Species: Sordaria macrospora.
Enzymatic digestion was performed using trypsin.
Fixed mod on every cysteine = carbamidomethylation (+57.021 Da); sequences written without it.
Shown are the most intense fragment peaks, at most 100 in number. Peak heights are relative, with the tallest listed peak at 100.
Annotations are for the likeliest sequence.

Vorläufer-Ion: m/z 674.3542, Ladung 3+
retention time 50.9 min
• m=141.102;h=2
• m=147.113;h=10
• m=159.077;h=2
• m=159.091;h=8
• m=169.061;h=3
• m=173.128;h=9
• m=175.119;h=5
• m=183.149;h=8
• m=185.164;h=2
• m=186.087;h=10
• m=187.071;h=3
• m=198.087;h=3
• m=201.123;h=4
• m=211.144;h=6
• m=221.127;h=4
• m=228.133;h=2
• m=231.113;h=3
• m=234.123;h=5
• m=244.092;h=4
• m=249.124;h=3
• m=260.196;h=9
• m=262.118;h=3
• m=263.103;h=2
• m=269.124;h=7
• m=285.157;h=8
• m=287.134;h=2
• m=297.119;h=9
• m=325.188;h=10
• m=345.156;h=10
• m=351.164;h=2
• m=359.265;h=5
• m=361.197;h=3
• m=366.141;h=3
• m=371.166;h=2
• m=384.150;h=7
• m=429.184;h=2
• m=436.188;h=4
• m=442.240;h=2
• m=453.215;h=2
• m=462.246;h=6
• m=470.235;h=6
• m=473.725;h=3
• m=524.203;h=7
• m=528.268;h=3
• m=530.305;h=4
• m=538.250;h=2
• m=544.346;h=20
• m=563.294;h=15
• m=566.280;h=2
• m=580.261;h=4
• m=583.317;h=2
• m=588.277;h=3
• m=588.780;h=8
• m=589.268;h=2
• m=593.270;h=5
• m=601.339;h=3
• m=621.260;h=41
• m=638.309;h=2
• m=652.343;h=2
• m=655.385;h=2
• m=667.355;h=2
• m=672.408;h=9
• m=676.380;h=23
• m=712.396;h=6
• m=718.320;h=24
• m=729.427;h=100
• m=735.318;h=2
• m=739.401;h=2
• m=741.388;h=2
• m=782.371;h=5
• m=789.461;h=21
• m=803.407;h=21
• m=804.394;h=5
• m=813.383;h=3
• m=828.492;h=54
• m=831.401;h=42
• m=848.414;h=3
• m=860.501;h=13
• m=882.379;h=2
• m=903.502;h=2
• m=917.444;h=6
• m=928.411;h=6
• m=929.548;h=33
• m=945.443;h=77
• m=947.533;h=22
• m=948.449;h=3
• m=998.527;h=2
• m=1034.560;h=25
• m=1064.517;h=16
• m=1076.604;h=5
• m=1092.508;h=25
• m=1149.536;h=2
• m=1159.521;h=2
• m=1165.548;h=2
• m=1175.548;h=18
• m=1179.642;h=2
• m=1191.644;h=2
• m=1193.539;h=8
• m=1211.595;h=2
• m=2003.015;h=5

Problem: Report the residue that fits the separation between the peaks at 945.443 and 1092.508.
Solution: With a residue mass of 147.068, phenylalanine (F) matches the gap of 147.065.

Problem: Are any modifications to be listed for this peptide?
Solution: No, there is none to report.

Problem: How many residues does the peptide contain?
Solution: Number of residues: 18.

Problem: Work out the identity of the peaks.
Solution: y1 at 147.113, y2 at 260.196, y3 at 359.265, y5 at 544.346, y6 at 672.408, y7 at 729.427, y8 at 828.492, y9 at 929.548, y10 at 1076.604, b5 at 621.260, b6 at 718.320, b7 at 831.401, b8 at 945.443, b9 at 1092.508, b10 at 1193.539, y6-NH3 at 655.385, y7-NH3 at 712.396, y10-NH3++ at 530.305, b7-H2O at 813.383, b8-NH3 at 928.411, b9-NH3++ at 538.250, b10-H2O at 1175.548, b10-H2O++ at 588.277, b10-NH3++ at 588.780, b11-NH3++ at 638.309, a5 at 593.270, a7 at 803.407, a8 at 917.444, a9 at 1064.517, int(GE-CO) at 159.077, int(GE-H2O) at 169.061, int(TV-CO) at 173.128, int(PL-CO) at 183.149, int(GQ) at 186.087, int(GE) at 187.071, int(TV) at 201.123, int(PL) at 211.144, int(FT-CO) at 221.127, int(LN) at 228.133, int(FT-H2O) at 231.113, int(NF-CO) at 234.123, int(FT) at 249.124, int(NF) at 262.118, int(VGQ) at 285.157, int(PLN) at 325.188, int(GQGQ) at 371.166

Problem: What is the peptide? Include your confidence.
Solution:
  YDRGEPLNFTVGQGQVIK [0.99]